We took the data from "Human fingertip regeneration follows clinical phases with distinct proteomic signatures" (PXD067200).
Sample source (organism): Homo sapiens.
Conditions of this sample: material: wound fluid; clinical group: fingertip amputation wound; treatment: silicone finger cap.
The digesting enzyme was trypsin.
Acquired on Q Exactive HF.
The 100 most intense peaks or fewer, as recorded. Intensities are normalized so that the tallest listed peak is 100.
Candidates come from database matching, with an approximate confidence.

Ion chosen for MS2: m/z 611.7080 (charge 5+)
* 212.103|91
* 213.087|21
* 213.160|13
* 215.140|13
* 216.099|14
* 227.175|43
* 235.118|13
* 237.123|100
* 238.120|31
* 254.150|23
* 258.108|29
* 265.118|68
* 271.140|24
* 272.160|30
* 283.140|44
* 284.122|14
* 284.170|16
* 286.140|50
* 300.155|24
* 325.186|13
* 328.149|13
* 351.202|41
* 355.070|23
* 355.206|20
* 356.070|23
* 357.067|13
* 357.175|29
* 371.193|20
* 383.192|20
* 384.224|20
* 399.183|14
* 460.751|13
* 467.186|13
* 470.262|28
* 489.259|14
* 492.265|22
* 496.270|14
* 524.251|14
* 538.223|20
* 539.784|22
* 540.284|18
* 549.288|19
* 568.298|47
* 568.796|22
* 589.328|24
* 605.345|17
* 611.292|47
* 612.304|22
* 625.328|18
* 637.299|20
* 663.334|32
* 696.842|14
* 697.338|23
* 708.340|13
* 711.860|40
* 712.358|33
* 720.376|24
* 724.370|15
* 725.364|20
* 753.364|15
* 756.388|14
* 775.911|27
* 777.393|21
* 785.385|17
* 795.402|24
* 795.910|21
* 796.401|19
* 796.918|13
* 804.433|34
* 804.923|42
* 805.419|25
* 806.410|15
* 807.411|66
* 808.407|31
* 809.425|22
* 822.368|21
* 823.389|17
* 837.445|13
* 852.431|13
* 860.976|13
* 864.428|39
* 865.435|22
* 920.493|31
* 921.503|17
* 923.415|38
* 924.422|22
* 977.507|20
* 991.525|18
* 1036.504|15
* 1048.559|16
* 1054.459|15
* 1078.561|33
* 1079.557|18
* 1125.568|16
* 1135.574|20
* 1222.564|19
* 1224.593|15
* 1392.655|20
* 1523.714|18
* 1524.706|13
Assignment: none found
Neutral mass: 3053.504 Da